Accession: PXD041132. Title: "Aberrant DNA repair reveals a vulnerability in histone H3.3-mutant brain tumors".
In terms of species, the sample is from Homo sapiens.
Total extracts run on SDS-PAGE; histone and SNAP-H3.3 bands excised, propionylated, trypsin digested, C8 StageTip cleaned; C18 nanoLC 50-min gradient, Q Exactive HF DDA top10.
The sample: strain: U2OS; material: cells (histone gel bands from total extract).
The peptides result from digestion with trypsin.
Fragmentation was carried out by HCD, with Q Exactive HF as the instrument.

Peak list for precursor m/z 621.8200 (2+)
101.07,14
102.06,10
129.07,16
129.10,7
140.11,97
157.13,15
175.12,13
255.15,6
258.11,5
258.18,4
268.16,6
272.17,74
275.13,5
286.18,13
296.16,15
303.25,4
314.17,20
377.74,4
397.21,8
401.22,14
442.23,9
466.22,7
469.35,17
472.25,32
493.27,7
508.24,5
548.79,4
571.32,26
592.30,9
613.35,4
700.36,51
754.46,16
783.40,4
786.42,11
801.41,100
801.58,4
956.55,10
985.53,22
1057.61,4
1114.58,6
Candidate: GAEK[+56.0262]TEVAEPR [highly likely, 90%]
Modifications: propionylation on K4
Backbone bonds with an ion: 9 of 10
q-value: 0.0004
From protein: Decapping and exoribonuclease protein (DXO, O77932)
Position in protein: 9-19
Organism: Homo sapiens
Residues whose order the peaks leave open: G1-A2
Peak assignments: a2 101.07, immonium E 102.06, b2 129.07, y1 175.12, y2-NH3 255.15, b3 258.11, internal K[+56.0262]T-CO 258.18, internal K[+56.0262]T-H2O 268.16, y2 272.17, internal K[+56.0262]T 286.18, internal EK[+56.0262]-H2O 296.16, internal EK[+56.0262] 314.17, internal VAEP 397.21, y3 401.22, b4 442.23, y4 472.25, y8(2+) 493.27, y9-H2O(2+) 548.79, y5 571.32, y6 700.36, y7-H2O 783.40, y7 801.41, y8 985.53, y9 1114.58